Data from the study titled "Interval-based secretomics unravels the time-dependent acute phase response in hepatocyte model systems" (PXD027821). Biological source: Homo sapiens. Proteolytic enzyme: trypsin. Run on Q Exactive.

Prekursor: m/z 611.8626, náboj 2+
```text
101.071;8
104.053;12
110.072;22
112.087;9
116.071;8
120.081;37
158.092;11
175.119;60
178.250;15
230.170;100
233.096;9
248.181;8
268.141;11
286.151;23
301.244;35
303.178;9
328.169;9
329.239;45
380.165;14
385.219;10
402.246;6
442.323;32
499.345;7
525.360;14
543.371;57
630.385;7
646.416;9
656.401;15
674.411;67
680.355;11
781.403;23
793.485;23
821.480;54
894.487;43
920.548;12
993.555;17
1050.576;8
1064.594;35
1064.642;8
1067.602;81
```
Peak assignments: 101.071 [immonium Q] | 104.053 [immonium M] | 112.087 [immonium R-NH3] | 120.081 [immonium F] | 158.092 [y1-NH3] | 175.119 [y1] | 230.170 [intact tag] | 233.096 [internal TM] | 286.151 [y2-NH3] | 301.244 [a1] | 303.178 [y2] | 329.239 [b1] | 380.165 [internal TMF] | 385.219 [y3-NH3] | 402.246 [y3] | 442.323 [b2] | 525.360 [b3-H2O] | 543.371 [b3] | 646.416 [a4] | 656.401 [b4-H2O] | 674.411 [b4] | 680.355 [y5] | 781.403 [y6] | 793.485 [a5] | 821.480 [b5] | 894.487 [y7] | 920.548 [b6]
Candidate: (tmt)-VITMFVQR - 99%
Mods: a TMT 6/10/11-plex tag on the N-terminus; Formula: C53[13C]4H96N13[15N]O13S; Monoisotopic mass: 1221.7107 Da; Error: -0.0 ppm; Explained intensity: 76%; Bond coverage: 7 of 7; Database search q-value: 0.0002; From protein: X-ray repair cross-complementing protein 5 (XRCC5, P13010); Organism: Homo sapiens; Precursor neutral mass: 1221.711 Da